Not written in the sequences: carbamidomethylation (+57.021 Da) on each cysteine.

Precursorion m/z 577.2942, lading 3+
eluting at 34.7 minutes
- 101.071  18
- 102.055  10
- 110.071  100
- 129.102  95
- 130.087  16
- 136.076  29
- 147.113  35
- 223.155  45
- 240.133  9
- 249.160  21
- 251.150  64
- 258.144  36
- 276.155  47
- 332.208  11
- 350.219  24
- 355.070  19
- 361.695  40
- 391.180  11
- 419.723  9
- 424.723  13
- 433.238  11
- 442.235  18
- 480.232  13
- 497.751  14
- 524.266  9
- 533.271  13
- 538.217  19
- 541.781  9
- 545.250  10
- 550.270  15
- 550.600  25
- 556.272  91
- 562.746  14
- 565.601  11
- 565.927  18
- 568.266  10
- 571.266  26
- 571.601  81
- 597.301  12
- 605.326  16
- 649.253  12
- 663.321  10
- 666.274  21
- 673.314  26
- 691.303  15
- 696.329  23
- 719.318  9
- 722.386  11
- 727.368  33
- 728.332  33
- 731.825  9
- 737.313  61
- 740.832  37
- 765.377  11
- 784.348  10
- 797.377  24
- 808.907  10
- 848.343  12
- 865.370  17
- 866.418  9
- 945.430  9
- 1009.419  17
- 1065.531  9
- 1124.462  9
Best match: LYKEAKDNYTAAQSK (probable)
Modified residues: none
Calculated mass: 1728.8683 Da
Explained intensity: 21%
Bonds covered: 7 of 14
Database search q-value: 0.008
Measured neutral mass: 1728.861 Da
Assignments: 101.07 [immonium Q], 102.06 [immonium E], 129.10 [y1-H2O], 130.09 [y1-NH3], 136.08 [immonium Y], 147.11 [y1], 249.16 [a2], 424.72 [b7^2], 433.24 [y4], 605.33 [b5], 663.32 [y12^2], 727.37 [y13^2], 808.91 [y14^2]
Likely interfering peptide: HLVKEDGSQAQM(+15.99)DEK [z=3] - 251.15 [b2], 276.16 [y2], 350.22 [b3], 391.18 [y3], 538.22 [y4], 666.27 [y5], 722.39 [b6], 737.31 [y6], 865.37 [y7], 1009.42 [y9], 1065.53 [b10]

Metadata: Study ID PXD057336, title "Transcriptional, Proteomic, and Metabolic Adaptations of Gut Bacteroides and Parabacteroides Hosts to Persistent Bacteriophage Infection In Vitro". Digestion was done with trypsin. MS instrument: Orbitrap Exploris 480 | fragmentation: HCD.